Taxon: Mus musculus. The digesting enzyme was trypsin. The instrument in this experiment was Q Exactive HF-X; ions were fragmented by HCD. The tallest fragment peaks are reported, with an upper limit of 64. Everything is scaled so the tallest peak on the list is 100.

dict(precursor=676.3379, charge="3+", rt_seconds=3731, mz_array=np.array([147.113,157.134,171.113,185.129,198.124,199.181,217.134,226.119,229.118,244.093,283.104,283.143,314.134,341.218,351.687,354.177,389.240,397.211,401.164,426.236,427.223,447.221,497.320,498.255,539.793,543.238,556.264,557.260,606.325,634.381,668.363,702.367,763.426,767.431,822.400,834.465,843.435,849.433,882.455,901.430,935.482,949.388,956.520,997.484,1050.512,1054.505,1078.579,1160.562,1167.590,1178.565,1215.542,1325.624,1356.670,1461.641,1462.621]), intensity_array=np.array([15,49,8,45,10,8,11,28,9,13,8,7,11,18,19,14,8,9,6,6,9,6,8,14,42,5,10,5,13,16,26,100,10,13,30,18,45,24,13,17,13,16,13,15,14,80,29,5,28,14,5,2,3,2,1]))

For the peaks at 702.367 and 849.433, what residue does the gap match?
The separation is 147.066, consistent with phenylalanine (F) at residue mass 147.068.

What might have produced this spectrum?
KSINYSELDQFPSELEK (99%)

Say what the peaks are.
147.113 [y1] | 198.124 [b2-H2O] | 314.134 [int. PSE] | 351.687 [y6 2+] | 389.240 [y3] | 426.236 [b4-NH3] | 556.264 [int. PSELE] | 606.325 [b5] | 702.367 [y6] | 822.400 [b7] | 849.433 [y7] | 935.482 [b8] | 1050.512 [b9] | 1160.562 [b10-H2O] | 1178.565 [b10]